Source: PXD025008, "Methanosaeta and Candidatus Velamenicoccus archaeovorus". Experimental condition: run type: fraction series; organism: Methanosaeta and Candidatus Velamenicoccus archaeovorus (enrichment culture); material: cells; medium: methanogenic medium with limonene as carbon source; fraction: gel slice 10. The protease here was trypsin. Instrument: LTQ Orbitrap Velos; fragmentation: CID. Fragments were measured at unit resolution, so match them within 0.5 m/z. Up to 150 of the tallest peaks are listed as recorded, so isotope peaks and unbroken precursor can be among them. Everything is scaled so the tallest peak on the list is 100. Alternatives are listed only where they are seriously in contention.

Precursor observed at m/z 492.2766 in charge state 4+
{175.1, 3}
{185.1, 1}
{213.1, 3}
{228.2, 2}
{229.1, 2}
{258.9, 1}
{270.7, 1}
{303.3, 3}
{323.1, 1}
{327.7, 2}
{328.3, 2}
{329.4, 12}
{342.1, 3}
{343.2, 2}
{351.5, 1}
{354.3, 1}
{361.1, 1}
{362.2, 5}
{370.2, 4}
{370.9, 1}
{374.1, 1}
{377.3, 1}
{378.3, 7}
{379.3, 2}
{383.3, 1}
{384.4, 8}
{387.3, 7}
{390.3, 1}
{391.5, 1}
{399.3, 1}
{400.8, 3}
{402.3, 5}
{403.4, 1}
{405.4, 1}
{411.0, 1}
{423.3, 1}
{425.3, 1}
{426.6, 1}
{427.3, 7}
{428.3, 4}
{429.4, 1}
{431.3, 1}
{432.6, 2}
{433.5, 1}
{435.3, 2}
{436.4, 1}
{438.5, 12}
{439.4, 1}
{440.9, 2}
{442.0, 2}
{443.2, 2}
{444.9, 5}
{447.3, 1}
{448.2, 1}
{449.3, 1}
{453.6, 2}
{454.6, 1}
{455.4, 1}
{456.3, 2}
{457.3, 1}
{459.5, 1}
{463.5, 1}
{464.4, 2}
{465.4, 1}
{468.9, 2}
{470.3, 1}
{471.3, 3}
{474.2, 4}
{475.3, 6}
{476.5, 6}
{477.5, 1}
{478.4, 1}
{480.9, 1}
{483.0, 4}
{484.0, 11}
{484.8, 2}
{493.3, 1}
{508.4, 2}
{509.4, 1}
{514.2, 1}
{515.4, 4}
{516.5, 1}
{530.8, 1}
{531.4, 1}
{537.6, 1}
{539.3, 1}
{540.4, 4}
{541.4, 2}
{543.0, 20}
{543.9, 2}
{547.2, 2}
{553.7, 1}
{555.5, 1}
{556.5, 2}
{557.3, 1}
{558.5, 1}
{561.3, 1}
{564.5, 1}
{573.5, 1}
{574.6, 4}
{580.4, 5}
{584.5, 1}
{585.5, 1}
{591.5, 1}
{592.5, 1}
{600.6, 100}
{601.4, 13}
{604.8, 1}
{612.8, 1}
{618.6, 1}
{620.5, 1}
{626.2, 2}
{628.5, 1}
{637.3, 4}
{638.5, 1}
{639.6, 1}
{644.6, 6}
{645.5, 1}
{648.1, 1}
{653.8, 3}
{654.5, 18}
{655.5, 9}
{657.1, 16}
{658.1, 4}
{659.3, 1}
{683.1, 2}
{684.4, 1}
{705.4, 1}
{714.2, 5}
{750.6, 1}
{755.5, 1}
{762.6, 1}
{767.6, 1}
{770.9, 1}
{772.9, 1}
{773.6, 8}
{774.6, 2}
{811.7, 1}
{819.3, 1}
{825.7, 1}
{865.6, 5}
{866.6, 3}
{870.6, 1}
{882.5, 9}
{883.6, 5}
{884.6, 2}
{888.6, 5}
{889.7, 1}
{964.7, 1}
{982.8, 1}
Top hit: IDVVLNIDVPDEELVKR
Reliability: 99%
Theoretical neutral mass: 1965.0783 Da; Precursor error: -0.5 ppm; Share of listed intensity explained: 51%; Cleavages seen: 14 of 16; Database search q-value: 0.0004
What each peak is:
y2 303.3
y3 402.3
y4 515.4
y5 644.6
y6 773.6
y7 888.6
y8+++ 329.4
y9++ 543.0
y10++ 600.6
y11++ 657.1
y11+++ 438.5
b2 229.1
b3 328.3
b4 427.3
b5 540.4
b6 654.5
b8 882.5
y3 iso1 403.4
y4 iso1 516.5
b5 iso1 541.4
y5 iso1 645.5
b6 iso1 655.5
y6 iso1 774.6
b8 iso1 883.6
y7 iso1 889.7